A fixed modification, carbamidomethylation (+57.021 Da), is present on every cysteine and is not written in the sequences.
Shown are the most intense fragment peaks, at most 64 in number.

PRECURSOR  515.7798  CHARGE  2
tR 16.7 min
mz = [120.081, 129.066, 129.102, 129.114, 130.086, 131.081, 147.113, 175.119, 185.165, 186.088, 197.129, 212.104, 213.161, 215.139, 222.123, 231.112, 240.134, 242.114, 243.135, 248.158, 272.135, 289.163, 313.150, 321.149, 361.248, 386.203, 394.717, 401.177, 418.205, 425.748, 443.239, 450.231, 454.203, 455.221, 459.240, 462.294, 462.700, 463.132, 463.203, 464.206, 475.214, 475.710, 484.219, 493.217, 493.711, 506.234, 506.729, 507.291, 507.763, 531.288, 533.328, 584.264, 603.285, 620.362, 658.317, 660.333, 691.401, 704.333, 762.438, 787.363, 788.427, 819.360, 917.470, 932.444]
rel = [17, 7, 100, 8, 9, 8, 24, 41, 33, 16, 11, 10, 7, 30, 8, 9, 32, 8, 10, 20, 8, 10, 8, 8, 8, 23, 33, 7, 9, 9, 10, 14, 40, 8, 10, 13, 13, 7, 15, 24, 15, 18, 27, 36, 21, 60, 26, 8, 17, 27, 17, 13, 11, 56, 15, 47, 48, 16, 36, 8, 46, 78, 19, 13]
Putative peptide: LEKELQDR (very strong, 99%)
Chemical formula: C43H75N13O16 | Calculated mass: 1029.5455 Da | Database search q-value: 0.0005 | Protein match: C1q domain-containing protein (LOC127368403, A0A8C4E9R9) | Location: 40-47 | Observed mass: 1029.545 Da
Peak assignments: y1 at 175.119 | y3 at 418.205 | y4 at 531.288 | y5 at 660.333 | y6 at 788.427 | y6++ at 394.717 | y7 at 917.470 | y7++ at 459.240 | b2 at 243.135 | y2-H2O at 272.135 | y3-NH3 at 401.177 | y6-NH3++ at 386.203 | y7-H2O++ at 450.231 | a2 at 215.139 | Imm-R at 129.114
Another precursor seems to contribute: VLDTNEQGR, 2+, precursor 516.26. Ions: b2 at 213.161 | y5 at 603.285 | y6 at 704.333 | y7 at 819.360 | y8 at 932.444

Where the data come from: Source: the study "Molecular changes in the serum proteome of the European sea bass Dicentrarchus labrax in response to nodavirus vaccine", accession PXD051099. Derived from Dicentrarchus labrax. Serum proteins run briefly into SDS-PAGE, excised as a single band, trypsin digested; peptides separated by reverse-phase nanoLC (Vanquish Neo) and analysed label-free on an Orbitrap Exploris 480. Conditions of this sample: material: blood serum. Digestion: trypsin. For these measurements the instrument was Orbitrap Exploris 480.